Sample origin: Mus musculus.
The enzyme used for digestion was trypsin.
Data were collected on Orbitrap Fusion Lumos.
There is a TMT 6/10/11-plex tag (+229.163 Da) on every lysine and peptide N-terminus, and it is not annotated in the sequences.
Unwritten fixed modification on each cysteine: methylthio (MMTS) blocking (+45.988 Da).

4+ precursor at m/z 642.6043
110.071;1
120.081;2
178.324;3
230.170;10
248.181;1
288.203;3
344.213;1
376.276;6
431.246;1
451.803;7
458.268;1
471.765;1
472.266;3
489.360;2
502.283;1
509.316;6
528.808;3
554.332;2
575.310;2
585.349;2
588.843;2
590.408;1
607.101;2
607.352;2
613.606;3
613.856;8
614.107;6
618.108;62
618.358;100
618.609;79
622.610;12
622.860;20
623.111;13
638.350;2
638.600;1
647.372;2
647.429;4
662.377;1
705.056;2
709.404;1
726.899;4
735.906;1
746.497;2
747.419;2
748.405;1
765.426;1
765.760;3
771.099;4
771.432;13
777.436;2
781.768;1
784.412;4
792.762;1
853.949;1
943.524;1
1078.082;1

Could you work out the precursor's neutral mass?
2566.388 Da, where the mass equals 4 times (m/z − 1.00728).

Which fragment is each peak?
{"120.08": "Imm-F", "230.17": "intact tag", "344.21": "b1", "376.28": "y1", "431.25": "b2", "451.80": "y6(2+)", "489.36": "y2", "502.28": "b3", "509.32": "y7(2+)", "554.33": "b6(2+)", "588.84": "b7-H3PO4(2+)", "590.41": "y3", "618.11": "precursor-H3PO4(4+)", "618.36": "precursor-H3PO4(4+) isotope", "618.61": "precursor-H3PO4(4+) 2nd isotope", "638.35": "precursor-NH3(4+)", "638.60": "precursor-NH3(4+) isotope", "647.37": "y9(2+)", "647.43": "y4", "662.38": "b8-H3PO4(2+)", "726.90": "b9-H3PO4(2+)", "746.50": "y5", "784.41": "b10-H3PO4(2+)"}

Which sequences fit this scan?
NSATFKS[Phospho]FEDRVGTIK, 0.90; or NSAT[Phospho]FKSFEDRVGTIK, 0.05

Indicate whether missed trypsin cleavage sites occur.
It contains 2, located after K6 and R11.